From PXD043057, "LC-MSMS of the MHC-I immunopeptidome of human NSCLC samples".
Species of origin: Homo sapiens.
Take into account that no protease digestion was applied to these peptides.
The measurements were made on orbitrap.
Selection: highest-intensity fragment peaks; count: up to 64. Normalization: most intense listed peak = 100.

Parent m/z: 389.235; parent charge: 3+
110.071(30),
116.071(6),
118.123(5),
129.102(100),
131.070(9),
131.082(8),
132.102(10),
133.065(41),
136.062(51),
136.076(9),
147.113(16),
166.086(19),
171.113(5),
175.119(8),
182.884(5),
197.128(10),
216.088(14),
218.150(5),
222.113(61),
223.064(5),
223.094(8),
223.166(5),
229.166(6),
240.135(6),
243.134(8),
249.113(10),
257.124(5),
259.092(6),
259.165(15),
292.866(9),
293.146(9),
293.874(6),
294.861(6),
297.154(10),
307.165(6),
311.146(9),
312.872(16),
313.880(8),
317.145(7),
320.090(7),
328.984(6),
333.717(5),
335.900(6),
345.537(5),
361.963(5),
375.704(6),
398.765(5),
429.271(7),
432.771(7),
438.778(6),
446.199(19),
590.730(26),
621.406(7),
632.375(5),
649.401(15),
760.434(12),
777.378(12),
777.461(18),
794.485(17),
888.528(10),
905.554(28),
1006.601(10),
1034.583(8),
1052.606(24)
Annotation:
y1+ +L 132.102
b5+ 649.401
b6+ +Q 777.461
b7+ +K 905.554
y2-H2O+ 243.134
b5-NH3+ 632.375
b6-NH3+ 760.434
b7-NH3+ 888.528
a5+ 621.406
immonium H 110.071
Putative IDs: {"KRRAHQKEL": 0.99}
Mods: none; Backbone bonds with an ion: 4 of 8; Species: Homo sapiens; Residues the ladder does not order: K1-H5